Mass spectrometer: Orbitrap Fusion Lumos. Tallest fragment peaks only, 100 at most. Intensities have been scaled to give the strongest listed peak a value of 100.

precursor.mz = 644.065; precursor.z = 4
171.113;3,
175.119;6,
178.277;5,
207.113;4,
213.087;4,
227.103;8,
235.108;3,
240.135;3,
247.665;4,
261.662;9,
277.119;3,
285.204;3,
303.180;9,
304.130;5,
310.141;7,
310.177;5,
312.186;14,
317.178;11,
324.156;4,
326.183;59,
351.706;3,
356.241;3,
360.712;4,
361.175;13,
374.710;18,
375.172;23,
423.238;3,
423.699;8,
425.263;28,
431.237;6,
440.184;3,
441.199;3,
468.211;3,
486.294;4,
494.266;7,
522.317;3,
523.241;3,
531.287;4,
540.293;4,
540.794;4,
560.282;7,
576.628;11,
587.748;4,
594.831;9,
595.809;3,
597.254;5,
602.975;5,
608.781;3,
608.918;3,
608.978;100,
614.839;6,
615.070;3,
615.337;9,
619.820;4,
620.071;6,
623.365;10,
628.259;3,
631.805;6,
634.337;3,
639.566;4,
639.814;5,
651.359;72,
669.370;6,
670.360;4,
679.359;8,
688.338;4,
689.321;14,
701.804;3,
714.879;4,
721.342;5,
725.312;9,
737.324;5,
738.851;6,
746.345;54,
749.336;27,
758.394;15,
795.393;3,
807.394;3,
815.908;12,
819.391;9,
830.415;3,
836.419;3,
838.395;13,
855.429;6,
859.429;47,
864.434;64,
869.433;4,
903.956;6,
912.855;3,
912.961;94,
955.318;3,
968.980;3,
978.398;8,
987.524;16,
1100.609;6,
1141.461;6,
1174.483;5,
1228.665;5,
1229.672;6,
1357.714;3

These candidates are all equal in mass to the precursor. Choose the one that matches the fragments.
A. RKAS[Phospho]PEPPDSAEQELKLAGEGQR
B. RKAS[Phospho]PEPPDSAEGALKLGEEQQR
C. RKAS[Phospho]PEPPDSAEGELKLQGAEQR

The answer is B, RKAS[Phospho]PEPPDSAEGALKLGEEQQR. Matches among the b and y ions: 23 for A, 30 for B and 24 for C.

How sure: secure, 99%
Fragment ions: y17+++ at 608.978; y17++ at 912.961; b6-H3PO4+ at 651.359; y16++ at 864.434; b6-H3PO4++ at 326.183; y6+ at 746.345; y7+ at 859.429; b4-H3PO4+ at 425.263; b6+ at 749.336; b6++ at 375.172; b7-H3PO4++ at 374.710; y8+ at 987.524; y14++ at 758.394; y5+ at 689.321; y15++ at 815.908; y16+++ at 576.628; y2+ at 303.180; b5-H3PO4++ at 261.662; y12++ at 679.359; b7++ at 423.699; internal PE at 227.103; y8++ at 494.266; internal PPD at 310.141; y4+ at 560.282; y9+ at 1100.609; y16-H2O++ at 855.429; y11+ isotope at 1229.672; y1+ at 175.119; y17-H2O++ at 903.956; y3+ at 431.237; y11++ at 614.839; p-NH3++++ at 639.814; internal PPDSAE at 597.254; a6+ at 721.342; y11+ at 1228.665; b14++ at 737.324; internal PD at 213.087; b14-H3PO4++ at 688.338; p-H2O++++ at 639.566; y12-H2O++ at 670.360; y13++ at 714.879; internal PEP at 324.156; b13+++ at 468.211; b2+ at 285.204; b13++ at 701.804; b3+ at 356.241; y12+ at 1357.714; b8-H3PO4++ at 423.238; b5-H3PO4+ at 522.317; b4+ at 523.241; y15-NH3++ at 807.394; internal LG at 171.113